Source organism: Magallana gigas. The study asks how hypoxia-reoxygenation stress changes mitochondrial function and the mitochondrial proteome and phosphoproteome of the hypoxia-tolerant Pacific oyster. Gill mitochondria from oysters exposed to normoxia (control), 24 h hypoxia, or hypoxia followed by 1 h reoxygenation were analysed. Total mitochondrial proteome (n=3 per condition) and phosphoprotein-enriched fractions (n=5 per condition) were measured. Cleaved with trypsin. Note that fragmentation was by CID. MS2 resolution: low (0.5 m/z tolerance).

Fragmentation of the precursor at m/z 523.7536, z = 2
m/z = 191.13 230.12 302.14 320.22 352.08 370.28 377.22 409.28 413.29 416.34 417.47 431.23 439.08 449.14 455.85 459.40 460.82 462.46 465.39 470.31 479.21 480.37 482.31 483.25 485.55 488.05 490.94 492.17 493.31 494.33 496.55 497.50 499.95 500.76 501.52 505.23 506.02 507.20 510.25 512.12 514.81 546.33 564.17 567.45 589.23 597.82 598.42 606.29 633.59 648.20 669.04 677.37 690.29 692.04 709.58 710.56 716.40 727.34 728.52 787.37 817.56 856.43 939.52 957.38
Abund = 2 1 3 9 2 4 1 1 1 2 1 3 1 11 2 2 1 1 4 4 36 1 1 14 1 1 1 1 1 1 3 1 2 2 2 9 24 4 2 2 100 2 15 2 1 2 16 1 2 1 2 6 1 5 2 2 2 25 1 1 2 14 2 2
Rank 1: LQQLDEETA
Estimated probability: 99%
Runners-up: none
PTMs: none
Monoisotopic mass: 1045.4928 Da
Explained intensity: 62%
Backbone bonds with an ion: 6 of 8
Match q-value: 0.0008
From protein: c-Myc-binding protein (A0A8W8MNL6)
Position in protein: 90-98
Species: Magallana gigas
Observed mass: 1045.493 Da
Order taken from the database: L1-Q3
Ions assigned: [(191.13, "y2"), (320.22, "y3"), (449.14, "y4"), (564.17, "y5"), (677.37, "y6"), (370.28, "b3"), (483.25, "b4"), (598.42, "b5"), (727.34, "b6"), (856.43, "b7"), (957.38, "b8"), (302.14, "y3-H2O"), (431.23, "y4-H2O"), (546.33, "y5-H2O"), (465.39, "b4-H2O"), (939.52, "b8-H2O"), (514.81, "prec-H2O²⁺"), (728.52, "b6 M+1")]